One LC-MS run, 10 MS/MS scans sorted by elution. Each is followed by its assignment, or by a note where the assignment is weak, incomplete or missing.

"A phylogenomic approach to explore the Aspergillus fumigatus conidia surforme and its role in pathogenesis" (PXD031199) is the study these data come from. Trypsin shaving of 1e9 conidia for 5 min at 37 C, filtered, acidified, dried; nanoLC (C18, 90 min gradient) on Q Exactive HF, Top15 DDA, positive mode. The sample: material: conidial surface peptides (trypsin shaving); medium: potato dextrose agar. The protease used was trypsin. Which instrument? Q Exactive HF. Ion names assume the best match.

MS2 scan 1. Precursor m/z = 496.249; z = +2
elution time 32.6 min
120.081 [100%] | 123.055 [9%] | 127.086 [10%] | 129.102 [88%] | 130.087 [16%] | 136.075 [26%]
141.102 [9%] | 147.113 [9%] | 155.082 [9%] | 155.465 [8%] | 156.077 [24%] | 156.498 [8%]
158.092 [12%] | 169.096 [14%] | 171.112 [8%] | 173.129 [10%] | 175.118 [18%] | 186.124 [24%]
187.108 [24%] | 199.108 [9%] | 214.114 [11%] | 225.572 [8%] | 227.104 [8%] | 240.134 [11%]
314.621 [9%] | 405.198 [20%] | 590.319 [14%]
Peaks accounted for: none made
Proposed peptide: none found

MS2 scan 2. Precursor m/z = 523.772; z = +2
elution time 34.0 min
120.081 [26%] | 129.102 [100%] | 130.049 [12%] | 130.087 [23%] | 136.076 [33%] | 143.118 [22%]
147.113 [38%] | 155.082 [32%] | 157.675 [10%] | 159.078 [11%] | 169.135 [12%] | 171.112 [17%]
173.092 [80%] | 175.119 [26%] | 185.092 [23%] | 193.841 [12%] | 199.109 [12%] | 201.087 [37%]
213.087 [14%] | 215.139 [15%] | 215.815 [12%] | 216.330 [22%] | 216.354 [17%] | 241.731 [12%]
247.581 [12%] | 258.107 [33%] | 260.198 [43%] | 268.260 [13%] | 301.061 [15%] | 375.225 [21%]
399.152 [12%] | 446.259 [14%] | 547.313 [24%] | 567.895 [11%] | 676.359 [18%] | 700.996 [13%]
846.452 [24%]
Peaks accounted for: 147.113: y1 +K; 260.198: y2 +L; 375.225: y3 +D; 446.259: y4 +A; 547.313: y5 +T; 676.359: y6 +E; 846.452: y8 +GL; 201.087: b2 +AE; 258.107: b3 +G; 129.102: y1-H2O; 130.087: y1-NH3; 173.092: a2; 143.118: int GL-CO; 171.112: int GL
Proposed peptide: AEGLETADLK 99%

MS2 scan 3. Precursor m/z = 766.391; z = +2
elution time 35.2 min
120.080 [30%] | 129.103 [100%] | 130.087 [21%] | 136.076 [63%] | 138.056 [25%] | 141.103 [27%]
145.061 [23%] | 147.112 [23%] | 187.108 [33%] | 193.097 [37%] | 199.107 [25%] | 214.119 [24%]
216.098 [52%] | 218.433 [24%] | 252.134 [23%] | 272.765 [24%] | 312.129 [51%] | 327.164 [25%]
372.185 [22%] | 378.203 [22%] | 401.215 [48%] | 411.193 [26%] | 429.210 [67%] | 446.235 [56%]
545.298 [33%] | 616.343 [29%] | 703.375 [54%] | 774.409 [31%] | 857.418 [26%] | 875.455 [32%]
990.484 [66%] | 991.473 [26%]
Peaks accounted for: 147.112: y1 +K; 446.235: y4 +NNA; 545.298: y5 +V; 616.343: y6 +A; 703.375: y7 +S; 774.409: y8 +A; 875.455: y9 +T; 990.484: y10 +D; 214.119: b3 +GGV; 429.210: b6 +SGA; 129.103: y1-H2O; 130.087: y1-NH3; 411.193: b6-H2O; 401.215: a6; 216.098: int SGA; 372.185: int SAVN
Proposed peptide: GGVSGAIDTASAVNNAK 85% or GGVSGALDTASAVNNAK 15%
Leucine and isoleucine cannot be told apart here.

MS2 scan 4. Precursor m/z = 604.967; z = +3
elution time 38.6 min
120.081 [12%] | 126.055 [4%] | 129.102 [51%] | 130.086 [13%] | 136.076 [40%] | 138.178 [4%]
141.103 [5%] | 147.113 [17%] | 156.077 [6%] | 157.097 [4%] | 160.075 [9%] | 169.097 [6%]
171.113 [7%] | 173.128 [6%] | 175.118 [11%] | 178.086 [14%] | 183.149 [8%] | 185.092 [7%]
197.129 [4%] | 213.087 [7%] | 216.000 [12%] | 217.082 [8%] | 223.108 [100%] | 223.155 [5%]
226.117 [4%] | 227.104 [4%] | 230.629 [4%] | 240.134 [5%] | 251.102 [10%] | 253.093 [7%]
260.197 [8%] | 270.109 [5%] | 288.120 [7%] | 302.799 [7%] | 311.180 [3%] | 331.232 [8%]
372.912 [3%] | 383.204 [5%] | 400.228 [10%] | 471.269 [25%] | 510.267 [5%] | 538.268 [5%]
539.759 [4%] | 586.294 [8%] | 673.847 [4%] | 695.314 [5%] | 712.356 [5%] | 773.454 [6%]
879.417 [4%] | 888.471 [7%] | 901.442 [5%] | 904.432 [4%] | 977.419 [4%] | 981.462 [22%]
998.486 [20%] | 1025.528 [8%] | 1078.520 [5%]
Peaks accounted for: 147.113: y1 +K; 260.197: y2 +L; 331.232: y3 +A; 773.454: y9; 888.471: y10 +D; 1025.528: y11 +H; 251.102: b2 +SY; 129.102: y1-H2O; 130.086: y1-NH3; 223.108: a2; 270.109: int SEA-H2O; 288.120: int SEA; 136.076: Imm-Y
Proposed peptide: SYSEALHHDAASGGVALK 90%

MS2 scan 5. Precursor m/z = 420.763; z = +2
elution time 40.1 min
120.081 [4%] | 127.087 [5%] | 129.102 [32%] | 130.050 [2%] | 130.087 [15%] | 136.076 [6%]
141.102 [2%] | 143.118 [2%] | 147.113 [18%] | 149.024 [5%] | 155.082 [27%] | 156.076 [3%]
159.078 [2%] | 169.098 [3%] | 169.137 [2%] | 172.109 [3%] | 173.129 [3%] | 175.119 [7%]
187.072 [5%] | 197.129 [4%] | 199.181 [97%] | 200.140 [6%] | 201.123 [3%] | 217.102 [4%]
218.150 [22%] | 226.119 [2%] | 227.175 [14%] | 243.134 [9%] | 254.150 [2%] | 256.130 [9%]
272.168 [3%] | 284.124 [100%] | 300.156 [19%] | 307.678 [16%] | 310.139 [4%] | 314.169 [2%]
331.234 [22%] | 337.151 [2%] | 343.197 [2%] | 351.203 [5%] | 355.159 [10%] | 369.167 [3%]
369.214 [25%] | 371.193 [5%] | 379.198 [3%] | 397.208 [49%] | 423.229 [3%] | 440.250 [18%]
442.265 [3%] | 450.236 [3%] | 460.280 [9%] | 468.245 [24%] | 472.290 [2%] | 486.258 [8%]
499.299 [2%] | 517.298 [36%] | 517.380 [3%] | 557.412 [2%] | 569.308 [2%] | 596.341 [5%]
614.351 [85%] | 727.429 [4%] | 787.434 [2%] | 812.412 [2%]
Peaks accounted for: 147.113: y1 +K; 218.150: y2 +A; 460.280: y4 +IE; 517.298: y5 +G; 614.351: y6 +P; 307.678: y6 2+; 727.429: y7 +L; 227.175: b2 +LL; 129.102: y1-H2O; 130.087: y1-NH3; 200.140: y2-H2O; 201.123: y2-NH3; 442.265: y4-H2O; 596.341: y6-H2O; 199.181: a2; 127.087: int PG-CO; 155.082: int PG; 243.134: int IE; 300.156: int GIE; 314.169: int IEA; 371.193: int GIEA; 397.208: int PGIE; 468.245: int PGIEA
Proposed peptide: LLPGIEAK 85% or LLPGEIAK 5%
Two adjacent residues could be the other way round.

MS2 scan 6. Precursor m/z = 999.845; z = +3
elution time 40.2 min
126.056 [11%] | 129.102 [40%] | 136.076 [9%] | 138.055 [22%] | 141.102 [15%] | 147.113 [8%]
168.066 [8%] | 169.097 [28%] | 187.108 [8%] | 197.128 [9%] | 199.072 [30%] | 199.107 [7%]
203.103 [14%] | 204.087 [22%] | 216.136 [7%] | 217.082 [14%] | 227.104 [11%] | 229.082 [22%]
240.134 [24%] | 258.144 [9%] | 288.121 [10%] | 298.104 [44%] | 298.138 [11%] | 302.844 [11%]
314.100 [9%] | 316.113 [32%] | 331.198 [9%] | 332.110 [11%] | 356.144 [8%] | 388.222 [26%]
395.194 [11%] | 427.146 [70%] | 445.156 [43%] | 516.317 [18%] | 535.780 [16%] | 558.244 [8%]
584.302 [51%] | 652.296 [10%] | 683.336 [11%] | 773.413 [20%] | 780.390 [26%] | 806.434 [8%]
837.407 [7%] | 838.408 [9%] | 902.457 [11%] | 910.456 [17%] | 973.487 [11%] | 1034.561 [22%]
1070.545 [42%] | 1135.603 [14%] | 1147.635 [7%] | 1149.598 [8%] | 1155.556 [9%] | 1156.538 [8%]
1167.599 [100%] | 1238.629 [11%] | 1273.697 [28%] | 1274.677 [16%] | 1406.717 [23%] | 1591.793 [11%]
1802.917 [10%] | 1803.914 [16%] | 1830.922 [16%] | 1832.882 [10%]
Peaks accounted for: 147.113: y1 +K; 331.198: y3 +PS; 388.222: y4 +G; 516.317: y5 +K; 773.413: y8 +GAE; 902.457: y9 +E; 973.487: y10 +A; 1070.545: y11 +P; 535.780: y11 2+; 1167.599: y12 +P; 584.302: y12 2+; 1238.629: y13 +A; 1406.717: y15 +PA; 229.082: b2 +[Acetyl]-AD; 316.113: b3 +S; 445.156: b4 +E; 558.244: b5 +L; 910.456: b8 +PVR; 1135.603: b10 +PK; 1591.793: b14; 1830.922: b17 +PAA; 129.102: y1-H2O; 216.136: y2-H2O; 1149.598: y12-H2O; 298.104: b3-H2O; 427.146: b4-H2O; 288.121: a3; 1802.917: a17; 141.102: int PA-CO; 169.097: int PA; 197.128: int PV; 199.072: int SE-H2O; 199.107: int TP; 217.082: int SE; 227.104: int PE; 240.134: int PAA; 258.144: int EK; 298.138: int PAE; 314.100: int DSE-H2O; 332.110: int DSE; 356.144: int PEE; 395.194: int PPAE; 1803.914: a17 isotope
Proposed peptide: [Acetyl]-ADSELPVRPKPEETPAAPPAEGAEKGPSK 99%

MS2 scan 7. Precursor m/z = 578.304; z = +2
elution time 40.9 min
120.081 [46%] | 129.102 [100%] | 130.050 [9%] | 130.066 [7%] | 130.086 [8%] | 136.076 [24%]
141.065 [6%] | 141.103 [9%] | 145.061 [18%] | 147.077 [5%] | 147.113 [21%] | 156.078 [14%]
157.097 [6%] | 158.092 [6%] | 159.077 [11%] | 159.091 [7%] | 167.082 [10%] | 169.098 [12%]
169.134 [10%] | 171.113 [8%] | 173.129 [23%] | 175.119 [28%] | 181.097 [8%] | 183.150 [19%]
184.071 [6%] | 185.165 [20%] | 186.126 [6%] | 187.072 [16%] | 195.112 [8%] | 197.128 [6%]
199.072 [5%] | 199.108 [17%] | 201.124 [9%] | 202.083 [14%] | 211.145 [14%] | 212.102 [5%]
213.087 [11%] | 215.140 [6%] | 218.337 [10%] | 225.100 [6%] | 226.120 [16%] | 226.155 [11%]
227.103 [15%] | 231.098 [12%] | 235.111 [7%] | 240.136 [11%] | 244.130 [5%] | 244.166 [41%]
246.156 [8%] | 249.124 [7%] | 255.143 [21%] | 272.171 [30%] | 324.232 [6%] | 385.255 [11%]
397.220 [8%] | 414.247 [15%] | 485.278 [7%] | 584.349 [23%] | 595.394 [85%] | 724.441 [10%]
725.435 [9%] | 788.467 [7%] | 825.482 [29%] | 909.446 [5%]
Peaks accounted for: 175.119: y1 +R; 272.171: y2 +P; 385.255: y3 +L; 595.394: y5 +PL; 724.441: y6 +E; 825.482: y7 +T; 145.061: b2 +SG; 202.083: b3 +G; 158.092: y1-NH3; 255.143: y2-NH3; 184.071: b3-H2O
Proposed peptide: SGGETEPLLPR 99%

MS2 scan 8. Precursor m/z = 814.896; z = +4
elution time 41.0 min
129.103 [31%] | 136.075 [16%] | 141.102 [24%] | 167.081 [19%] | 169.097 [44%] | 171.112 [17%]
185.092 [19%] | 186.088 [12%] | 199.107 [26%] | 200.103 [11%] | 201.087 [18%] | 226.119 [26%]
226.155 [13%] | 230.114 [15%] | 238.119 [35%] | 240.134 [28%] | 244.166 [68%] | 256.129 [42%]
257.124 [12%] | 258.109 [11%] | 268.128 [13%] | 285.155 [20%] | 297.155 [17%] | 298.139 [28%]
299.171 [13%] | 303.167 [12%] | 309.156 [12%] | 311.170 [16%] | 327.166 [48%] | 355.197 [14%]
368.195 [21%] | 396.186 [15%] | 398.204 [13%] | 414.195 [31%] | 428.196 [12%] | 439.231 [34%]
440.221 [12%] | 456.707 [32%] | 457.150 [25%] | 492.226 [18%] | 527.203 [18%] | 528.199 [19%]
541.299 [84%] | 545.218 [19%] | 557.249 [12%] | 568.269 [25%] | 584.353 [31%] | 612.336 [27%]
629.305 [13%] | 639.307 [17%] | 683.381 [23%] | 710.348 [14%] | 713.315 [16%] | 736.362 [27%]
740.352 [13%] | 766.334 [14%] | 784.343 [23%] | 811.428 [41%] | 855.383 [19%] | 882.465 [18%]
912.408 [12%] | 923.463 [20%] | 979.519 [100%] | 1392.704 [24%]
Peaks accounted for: 244.166: y2 +PK; 541.299: y5 +PAE; 612.336: y6 +A; 683.381: y7 +A; 811.428: y9 +GA; 882.465: y10 +A; 979.519: y11 +P; 1392.704: y15; 230.114: b2 +QT; 545.218: b5 +EDA; 713.315: b7 +PA; 784.343: b8 +A; 855.383: b9 +A; 912.408: b10 +G; 129.103: y1-H2O; 226.155: y2-H2O; 355.197: y3-H2O; 457.150: b4-NH3; 527.203: b5-H2O; 528.199: b5-NH3; 766.334: b8-H2O; 200.103: int AAG; 226.119: int PAG; 238.119: int APS-H2O; 240.134: int APA; 256.129: int APS; 257.124: int AAN; 258.109: int GAE; 285.155: int ANV; 297.155: int QPA; 298.139: int PAE; 311.170: int APAA; 327.166: int APSA; 368.195: int PAAAG; 414.195: int PTSQ; 439.231: int PAAAGA
Proposed peptide: QTEDAPAAAGAEAANVAPSAAPTSQPAGAAAPAEPK 90%

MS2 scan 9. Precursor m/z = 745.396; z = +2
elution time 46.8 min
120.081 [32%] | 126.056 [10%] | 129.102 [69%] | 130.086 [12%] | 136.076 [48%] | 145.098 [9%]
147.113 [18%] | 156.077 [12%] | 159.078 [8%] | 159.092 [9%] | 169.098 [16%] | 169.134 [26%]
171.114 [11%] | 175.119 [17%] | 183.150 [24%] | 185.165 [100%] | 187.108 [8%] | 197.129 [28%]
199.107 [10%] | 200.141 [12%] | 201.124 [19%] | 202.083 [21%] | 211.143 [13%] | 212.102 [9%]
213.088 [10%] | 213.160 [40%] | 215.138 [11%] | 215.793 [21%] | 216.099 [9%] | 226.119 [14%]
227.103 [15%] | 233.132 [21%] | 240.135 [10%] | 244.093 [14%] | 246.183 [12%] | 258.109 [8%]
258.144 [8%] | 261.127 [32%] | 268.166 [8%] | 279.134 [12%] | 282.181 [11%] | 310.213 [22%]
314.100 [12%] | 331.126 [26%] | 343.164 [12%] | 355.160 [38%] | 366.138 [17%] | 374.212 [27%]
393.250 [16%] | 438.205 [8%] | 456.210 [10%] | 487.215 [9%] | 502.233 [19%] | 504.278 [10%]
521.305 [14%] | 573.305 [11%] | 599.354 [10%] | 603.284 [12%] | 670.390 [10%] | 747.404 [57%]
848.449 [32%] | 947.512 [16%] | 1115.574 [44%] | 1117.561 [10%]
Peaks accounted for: 147.113: y1 +K; 246.183: y2 +V; 393.250: y3 +F; 521.305: y4 +Q; 747.404: y6 +PE; 374.212: y6 2+; 848.449: y7 +T; 947.512: y8 +V; 213.160: b2 +VL; 129.102: y1-H2O; 130.086: y1-NH3; 504.278: y4-NH3; 282.181: b3-H2O; 185.165: a2; 331.126: int SNE; 343.164: int NEV; 355.160: int PEQ; 456.210: int TPEQ; 502.233: int PEQF; 120.081: Imm-F
Proposed peptide: VLSNEVTPEQFVK 95%

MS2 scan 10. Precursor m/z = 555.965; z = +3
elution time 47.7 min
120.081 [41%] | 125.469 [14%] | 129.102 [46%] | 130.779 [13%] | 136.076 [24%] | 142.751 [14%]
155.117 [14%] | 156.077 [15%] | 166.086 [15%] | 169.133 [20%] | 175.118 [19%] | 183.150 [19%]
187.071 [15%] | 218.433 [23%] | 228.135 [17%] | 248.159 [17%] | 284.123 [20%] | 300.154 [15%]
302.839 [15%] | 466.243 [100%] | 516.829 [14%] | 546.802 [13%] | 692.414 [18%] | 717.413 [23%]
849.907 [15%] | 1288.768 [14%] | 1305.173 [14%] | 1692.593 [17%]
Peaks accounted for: none made
Proposed peptide: unassigned